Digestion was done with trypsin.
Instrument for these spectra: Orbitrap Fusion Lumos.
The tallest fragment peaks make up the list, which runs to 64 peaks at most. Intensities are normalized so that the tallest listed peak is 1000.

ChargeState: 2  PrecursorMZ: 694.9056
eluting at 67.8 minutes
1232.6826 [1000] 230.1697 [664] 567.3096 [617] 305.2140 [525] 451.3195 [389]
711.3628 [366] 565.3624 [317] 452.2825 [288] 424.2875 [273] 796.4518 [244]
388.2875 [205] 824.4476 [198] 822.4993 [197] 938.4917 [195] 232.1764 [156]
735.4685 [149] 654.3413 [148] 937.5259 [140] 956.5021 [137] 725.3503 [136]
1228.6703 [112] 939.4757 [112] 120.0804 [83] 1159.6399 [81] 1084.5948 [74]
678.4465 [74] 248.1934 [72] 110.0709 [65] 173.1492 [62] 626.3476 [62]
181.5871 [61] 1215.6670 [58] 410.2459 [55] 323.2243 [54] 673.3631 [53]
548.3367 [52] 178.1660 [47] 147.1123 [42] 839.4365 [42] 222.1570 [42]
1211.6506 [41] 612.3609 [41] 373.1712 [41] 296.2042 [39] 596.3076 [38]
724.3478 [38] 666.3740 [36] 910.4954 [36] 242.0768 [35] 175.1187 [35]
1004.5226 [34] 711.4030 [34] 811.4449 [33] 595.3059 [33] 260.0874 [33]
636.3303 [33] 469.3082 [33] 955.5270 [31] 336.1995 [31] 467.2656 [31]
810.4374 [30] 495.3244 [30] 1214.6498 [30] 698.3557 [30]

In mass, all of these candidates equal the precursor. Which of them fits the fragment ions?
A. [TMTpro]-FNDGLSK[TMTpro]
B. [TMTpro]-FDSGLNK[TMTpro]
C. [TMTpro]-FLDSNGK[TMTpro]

[TMTpro]-FDSGLNK[TMTpro], option B. b and y ions matched in the spectrum: 4 for A, 12 for B and 6 for C.

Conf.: almost certain, 99%
Peak annotations: immonium F = 120.0804, DSG-18 internal = 242.0768, DSG internal = 260.0874, tag ion = 305.2140, DSGL internal = 373.1712, a1 = 424.2875, y1 = 451.3195, b1 = 452.2825, y2-17 = 548.3367, y2 = 565.3624, b2 = 567.3096, a3 = 626.3476, b3-18 = 636.3303, b3 = 654.3413, y3 = 678.4465, b4 = 711.3628, y4 = 735.4685, a5 = 796.4518, y5 = 822.4993, b5 = 824.4476, a6 = 910.4954, y6 = 937.5259, b6 = 938.4917